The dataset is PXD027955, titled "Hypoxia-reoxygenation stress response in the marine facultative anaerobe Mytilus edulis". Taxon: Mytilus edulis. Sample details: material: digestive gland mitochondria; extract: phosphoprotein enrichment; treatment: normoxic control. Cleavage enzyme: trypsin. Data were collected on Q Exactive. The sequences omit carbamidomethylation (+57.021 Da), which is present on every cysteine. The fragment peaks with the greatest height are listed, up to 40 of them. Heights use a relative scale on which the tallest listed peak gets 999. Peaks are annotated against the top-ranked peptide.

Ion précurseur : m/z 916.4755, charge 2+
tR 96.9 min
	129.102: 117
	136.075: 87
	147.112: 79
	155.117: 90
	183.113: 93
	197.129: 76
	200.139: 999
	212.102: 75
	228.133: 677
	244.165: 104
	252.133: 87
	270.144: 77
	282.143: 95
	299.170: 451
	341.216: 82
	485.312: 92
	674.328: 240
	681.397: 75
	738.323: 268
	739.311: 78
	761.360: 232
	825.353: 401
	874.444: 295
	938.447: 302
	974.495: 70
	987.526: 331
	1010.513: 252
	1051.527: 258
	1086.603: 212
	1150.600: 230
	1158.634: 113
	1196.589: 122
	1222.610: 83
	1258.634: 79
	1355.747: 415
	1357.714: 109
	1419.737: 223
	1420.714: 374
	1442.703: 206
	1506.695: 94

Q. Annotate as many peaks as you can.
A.
mz,ion
147.112,y(1)
738.323,y(6)
825.353,y(7)
938.447,y(8)
1051.527,y(9)
1150.600,y(10)
1419.737,y(13)
228.133,b(2)
299.170,b(3)
129.102,y(1)-H2O
674.328,y(6)-CH4SO
761.360,y(7)-CH4SO
874.444,y(8)-CH4SO
987.526,y(9)-CH4SO
282.143,b(3)-NH3
200.139,a(2)
212.102,internal NP
252.133,internal PTA-H2O
270.144,internal PTA

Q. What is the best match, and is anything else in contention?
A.
  NIANPTAVLLSGCNM(ox)LK - 0.99

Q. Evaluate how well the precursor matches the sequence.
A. The m/z should be 916.4739 in theory, so the error is +1.8 ppm.

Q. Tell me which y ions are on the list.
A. y1, y6, y7, y8, y9, y10 and y13.

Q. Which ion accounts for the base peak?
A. m/z 200.139: a(2), the first 2 residues (NI), charge 1+, minus CO.